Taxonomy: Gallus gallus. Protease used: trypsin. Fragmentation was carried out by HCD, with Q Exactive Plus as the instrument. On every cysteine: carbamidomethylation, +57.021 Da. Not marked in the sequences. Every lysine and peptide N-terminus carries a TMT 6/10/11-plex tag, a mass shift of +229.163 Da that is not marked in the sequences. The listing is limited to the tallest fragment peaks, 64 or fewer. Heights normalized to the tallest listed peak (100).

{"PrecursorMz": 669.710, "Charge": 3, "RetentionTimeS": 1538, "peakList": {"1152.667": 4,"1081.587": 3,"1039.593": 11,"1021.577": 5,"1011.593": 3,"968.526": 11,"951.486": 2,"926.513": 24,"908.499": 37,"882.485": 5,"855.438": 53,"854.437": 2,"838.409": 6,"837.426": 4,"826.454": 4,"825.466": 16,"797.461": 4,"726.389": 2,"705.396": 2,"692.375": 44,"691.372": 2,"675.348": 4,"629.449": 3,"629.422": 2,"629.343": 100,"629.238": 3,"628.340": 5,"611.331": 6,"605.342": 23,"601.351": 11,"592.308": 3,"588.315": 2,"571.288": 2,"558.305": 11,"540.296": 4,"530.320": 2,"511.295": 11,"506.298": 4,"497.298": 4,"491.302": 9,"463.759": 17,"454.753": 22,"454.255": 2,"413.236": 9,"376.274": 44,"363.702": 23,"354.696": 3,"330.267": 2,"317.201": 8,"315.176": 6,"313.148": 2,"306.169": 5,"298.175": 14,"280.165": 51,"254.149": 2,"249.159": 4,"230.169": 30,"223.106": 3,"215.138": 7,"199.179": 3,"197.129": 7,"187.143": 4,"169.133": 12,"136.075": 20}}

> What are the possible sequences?
SPGSAPVTLIYSNDK
Reliability: firm
Close rivals: none found

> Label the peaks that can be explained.
629.343 is b5 | 855.438 is y5 | 280.165 is internal PVT-H2O | 376.274 is y1 | 692.375 is y4 | 908.499 is b8-H2O | 230.169 is whole tag | 926.513 is b8 | 605.342 is y3 | 136.075 is Imm-Y | 825.466 is b7 | 298.175 is internal PVT | 169.133 is internal PV-CO | 601.351 is a5 | 968.526 is y6 | 1039.593 is b9 | 558.305 is b4 | 491.302 is y2 | 317.201 is b1 | 197.129 is internal PV | 215.138 is internal TL | 838.409 is y5-NH3 | 611.331 is b5-H2O | 1021.577 is b9-H2O | 1152.667 is b10 | 540.296 is b4-H2O | 187.143 is internal TL-CO | 837.426 is y5-H2O | 675.348 is y4-NH3 | 313.148 is internal PGSA | 951.486 is y6-NH3 | 588.315 is y3-NH3 | 726.389 is b6

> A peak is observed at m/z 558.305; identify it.
Peak at m/z 558.305, assigned b4: the first 4 residues (SPGS), charge 1+.